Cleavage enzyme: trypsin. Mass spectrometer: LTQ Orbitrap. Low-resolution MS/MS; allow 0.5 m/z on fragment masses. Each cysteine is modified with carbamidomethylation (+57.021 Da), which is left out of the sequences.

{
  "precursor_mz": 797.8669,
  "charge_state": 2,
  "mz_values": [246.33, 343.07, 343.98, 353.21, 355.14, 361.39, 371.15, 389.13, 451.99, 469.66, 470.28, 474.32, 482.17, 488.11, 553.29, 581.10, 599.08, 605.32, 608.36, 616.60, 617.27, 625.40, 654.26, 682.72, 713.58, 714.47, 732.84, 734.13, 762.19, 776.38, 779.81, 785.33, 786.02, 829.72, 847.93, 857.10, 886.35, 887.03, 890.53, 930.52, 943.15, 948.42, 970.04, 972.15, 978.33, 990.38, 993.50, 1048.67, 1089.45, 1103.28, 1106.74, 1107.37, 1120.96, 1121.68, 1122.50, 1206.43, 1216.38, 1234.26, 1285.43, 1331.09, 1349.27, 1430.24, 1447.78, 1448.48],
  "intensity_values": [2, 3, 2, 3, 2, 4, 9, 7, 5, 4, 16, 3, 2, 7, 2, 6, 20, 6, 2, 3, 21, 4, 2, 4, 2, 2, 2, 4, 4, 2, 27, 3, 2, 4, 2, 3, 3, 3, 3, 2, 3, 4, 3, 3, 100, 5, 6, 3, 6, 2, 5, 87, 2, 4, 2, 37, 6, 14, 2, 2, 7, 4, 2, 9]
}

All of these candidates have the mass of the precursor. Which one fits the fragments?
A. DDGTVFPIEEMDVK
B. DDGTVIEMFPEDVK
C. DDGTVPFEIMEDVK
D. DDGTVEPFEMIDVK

D, peptide DDGTVEPFEMIDVK. b and y ions with a match: 12 for A, 12 for B, 12 for C and 19 for D.

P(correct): 0.99
Identified fragments: 474.32 [y4], 605.32 [y5], 734.13 [y6], 978.33 [y8], 1107.37 [y9], 1206.43 [y10], 654.26 [y11(2+)], 682.72 [y12(2+)], 389.13 [b4], 488.11 [b5], 617.27 [b6], 990.38 [b9], 1234.26 [b11], 1349.27 [b12], 1448.48 [b13], 343.07 [y3-H2O], 1089.45 [y9-H2O], 371.15 [b4-H2O], 470.28 [b5-H2O], 599.08 [b6-H2O], 1103.28 [b10-H2O], 1216.38 [b11-H2O]